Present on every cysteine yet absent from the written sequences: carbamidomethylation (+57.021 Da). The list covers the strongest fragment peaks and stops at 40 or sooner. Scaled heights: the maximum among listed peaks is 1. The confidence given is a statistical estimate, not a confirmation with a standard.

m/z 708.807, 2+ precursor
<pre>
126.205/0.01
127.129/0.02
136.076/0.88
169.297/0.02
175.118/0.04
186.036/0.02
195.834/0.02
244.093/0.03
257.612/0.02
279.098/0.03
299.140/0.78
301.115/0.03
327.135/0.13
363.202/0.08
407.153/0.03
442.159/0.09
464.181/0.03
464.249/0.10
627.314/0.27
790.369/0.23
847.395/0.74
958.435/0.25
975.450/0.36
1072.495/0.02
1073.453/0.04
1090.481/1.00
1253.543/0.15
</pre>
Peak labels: immonium Y 136.076, y1 175.118, int(DQ) 244.093, int(YD) 279.098, a2 299.140, int(DQG) 301.115, b2 327.135, y3 363.202, int(YDQ) 407.153, b3 442.159, int(YDQG) 464.181, y4 464.249, y5 627.314, y6 790.369, y7 847.395, y8-17 958.435, y8 975.450, y9-17 1073.453, y9 1090.481, y10 1253.543
Sequence: YYDQGYYTSTR
Estimated probability: 99%
PTMs: none
Formula: C64H85N15O22
Monoisotopic mass: 1415.5994 Da
Matched intensity: 97%
Bonds covered: 9 of 10
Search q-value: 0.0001

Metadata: Species listed for the study: Spodoptera frugiperda and Trichoplusia ni. Experimental condition: strain: High Five; material: cells; extract: tryptic peptides, high pH reversed-phase prefractionated; method: MaxQuant Andromeda peak list, HCD FTMS. Proteins were digested with trypsin. Peaks come from MaxQuant's processed lists, in which most multiply charged fragments are given as 1+.